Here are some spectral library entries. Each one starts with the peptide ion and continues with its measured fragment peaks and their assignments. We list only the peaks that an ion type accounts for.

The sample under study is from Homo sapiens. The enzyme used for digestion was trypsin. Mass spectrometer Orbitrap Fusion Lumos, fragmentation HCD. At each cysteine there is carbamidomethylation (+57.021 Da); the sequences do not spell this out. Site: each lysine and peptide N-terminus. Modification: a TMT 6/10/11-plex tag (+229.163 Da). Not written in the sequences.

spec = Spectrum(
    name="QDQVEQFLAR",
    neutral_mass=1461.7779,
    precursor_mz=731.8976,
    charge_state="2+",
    mz=np.array([120.080, 158.092, 175.118, 229.127, 230.169, 240.098, 244.091, 246.155, 258.107, 330.233, 342.212, 358.228, 473.255, 506.307, 601.314, 634.365, 672.384, 700.382, 722.892, 723.382, 763.409, 801.434, 829.425, 862.483, 957.483, 972.525, 973.509, 990.535, 1076.554, 1087.524, 1104.548, 1105.563, 1217.629]),
    ab=np.array([403, 120, 600, 61, 999, 84, 61, 56, 101, 176, 98, 291, 614, 103, 437, 357, 135, 447, 156, 454, 138, 56, 514, 112, 694, 126, 133, 676, 123, 63, 322, 425, 189]),
    label=["imm(F)", "y1-NH3", "y1", "y2-NH3", "cleaved tag", "int EQ-H2O", "int DQ", "y2", "int EQ", "a1", "y3-NH3", "b1", "b2", "y4", "b3", "y5", "a4", "b4", "parent-H2O(2+)", "parent-NH3(2+)", "y6", "a5", "b5", "y7", "b6", "y8-H2O", "y8-NH3", "y8", "a7", "b7-NH3", "b7", "y9", "b8"]
)
Confidence: very high

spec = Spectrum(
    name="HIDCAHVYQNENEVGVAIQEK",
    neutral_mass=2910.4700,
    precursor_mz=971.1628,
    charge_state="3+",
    mz=np.array([110.070, 230.169, 367.228, 376.275, 482.235, 505.316, 531.768, 595.338, 633.371, 746.457, 798.409, 817.497, 826.403, 920.412, 963.462, 973.583, 1062.527]),
    ab=np.array([399, 455, 183, 497, 999, 231, 357, 345, 387, 442, 184, 516, 549, 251, 438, 662, 368]),
    label=["imm(H)", "cleaved tag", "b1", "y1", "b6(2+)", "y2", "b7(2+)", "b3", "y3", "y4", "a5", "y5", "b5", "b13(2+)", "b6", "y7", "b7"]
)
Confidence: very high

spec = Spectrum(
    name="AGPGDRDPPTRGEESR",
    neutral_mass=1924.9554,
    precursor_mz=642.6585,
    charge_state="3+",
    mz=np.array([175.119, 230.170, 262.151, 272.135, 273.211, 301.207, 358.230, 391.195, 392.219, 440.728, 449.733, 457.720, 466.233, 505.755, 506.248, 514.760, 577.259, 627.330, 636.656, 636.986, 650.325, 783.431, 824.403, 832.912, 867.917, 880.446, 881.433, 898.458, 914.433, 1010.498, 1011.485, 1028.511]),
    ab=np.array([31, 25, 125, 26, 11, 19, 19, 16, 15, 16, 174, 21, 20, 56, 98, 999, 23, 76, 58, 142, 20, 21, 15, 18, 10, 42, 85, 425, 30, 12, 35, 63]),
    label=["y1", "cleaved tag", "y2", "int DR", "a1", "b1", "b2", "y3", "b6(2+)", "b7-H2O(2+)", "b7(2+)", "y8-NH3(2+)", "y8(2+)", "y9-H2O(2+)", "y9-NH3(2+)", "y9(2+)", "y5", "b5", "parent-H2O(3+)", "parent-NH3(3+)", "y11(2+)", "b6", "b14-NH3(2+)", "b14(2+)", "b15-NH3(2+)", "b7-H2O", "b7-NH3", "b7", "y8-NH3", "y9-H2O", "y9-NH3", "y9"]
)
Confidence: very high

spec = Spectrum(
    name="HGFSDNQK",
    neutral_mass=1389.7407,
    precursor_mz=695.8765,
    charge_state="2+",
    mz=np.array([110.071, 230.170, 339.234, 367.229, 376.275, 424.252, 504.335, 543.325, 571.320, 601.349, 618.377, 686.873, 687.367, 733.404, 773.377, 820.434, 869.407, 887.422, 967.499, 987.485, 1007.493, 1015.484, 1024.522]),
    ab=np.array([68, 999, 166, 371, 196, 73, 86, 76, 100, 46, 393, 123, 124, 74, 337, 137, 53, 115, 131, 48, 67, 56, 638]),
    label=["imm(H)", "cleaved tag", "a1", "b1", "y1", "b2", "y2", "a3", "b3", "y3-NH3", "y3", "parent-H2O(2+)", "parent-NH3(2+)", "y4", "b5", "y5", "b6-H2O", "b6", "y6", "a7", "y7-NH3", "b7", "y7"]
)
Confidence: very high